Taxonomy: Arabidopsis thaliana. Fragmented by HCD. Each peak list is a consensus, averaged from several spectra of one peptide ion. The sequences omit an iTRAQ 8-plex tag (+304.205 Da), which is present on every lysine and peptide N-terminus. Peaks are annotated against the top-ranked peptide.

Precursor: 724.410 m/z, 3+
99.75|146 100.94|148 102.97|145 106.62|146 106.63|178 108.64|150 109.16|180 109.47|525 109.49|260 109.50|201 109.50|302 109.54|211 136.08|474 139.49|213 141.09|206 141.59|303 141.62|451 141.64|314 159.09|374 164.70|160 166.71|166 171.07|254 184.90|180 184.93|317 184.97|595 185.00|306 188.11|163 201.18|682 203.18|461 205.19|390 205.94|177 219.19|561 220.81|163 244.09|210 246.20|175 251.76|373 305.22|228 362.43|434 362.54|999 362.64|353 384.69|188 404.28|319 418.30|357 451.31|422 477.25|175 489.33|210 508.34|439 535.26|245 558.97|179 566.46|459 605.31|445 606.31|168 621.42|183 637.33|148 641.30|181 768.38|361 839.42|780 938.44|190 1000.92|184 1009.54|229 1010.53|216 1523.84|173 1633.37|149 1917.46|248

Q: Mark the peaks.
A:
m/z 451.31: y(1) +K
m/z 508.34: y(2) +G
m/z 477.25: b(2) +GD
m/z 605.31: b(3) +Q
m/z 768.38: b(4) +Y
m/z 839.42: b(5) +A
m/z 1009.54: b(7) +VA
m/z 136.08: imm. Y

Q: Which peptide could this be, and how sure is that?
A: GDQYAVALGLLEEGK (confident)

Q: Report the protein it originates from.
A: 3'(2'),5'-bisphosphate nucleotidase 1 (SAL1, Q42546), residues 145 to 159.

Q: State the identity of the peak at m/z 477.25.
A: m/z: 477.25 | Ion: b(2) | Description: the first 2 residues (GD), charge 1+

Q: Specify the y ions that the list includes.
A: y1 and y2.